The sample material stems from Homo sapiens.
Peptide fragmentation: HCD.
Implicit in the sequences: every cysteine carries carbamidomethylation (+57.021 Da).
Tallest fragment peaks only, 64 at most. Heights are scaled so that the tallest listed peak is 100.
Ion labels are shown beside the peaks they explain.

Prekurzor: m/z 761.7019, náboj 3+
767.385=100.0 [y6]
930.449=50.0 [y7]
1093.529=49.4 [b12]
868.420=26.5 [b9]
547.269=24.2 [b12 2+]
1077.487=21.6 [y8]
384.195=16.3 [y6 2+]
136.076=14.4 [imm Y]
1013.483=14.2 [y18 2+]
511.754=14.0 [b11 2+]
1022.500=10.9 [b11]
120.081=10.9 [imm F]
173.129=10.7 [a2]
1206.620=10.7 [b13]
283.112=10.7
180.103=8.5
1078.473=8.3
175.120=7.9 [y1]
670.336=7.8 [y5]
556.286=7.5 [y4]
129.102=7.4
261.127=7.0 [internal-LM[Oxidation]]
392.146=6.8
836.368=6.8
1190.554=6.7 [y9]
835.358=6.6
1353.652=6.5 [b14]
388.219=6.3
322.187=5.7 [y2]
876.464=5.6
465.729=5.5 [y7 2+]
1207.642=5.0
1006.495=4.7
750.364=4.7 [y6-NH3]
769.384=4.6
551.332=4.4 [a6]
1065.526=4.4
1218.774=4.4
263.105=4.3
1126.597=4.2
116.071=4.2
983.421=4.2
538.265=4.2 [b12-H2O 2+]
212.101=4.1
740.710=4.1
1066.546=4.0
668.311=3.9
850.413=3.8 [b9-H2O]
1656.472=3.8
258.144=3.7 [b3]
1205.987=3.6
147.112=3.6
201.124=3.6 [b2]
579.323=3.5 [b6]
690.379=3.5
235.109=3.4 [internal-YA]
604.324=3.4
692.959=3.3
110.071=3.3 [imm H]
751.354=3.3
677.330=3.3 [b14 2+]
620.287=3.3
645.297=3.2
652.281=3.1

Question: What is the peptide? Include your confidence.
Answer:
1. SLGLAHSSDPGALM[Oxidation]YPNYAFR (very strong)

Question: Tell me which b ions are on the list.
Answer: b2, b3, b6, b9, b11, b12, b13 and b14.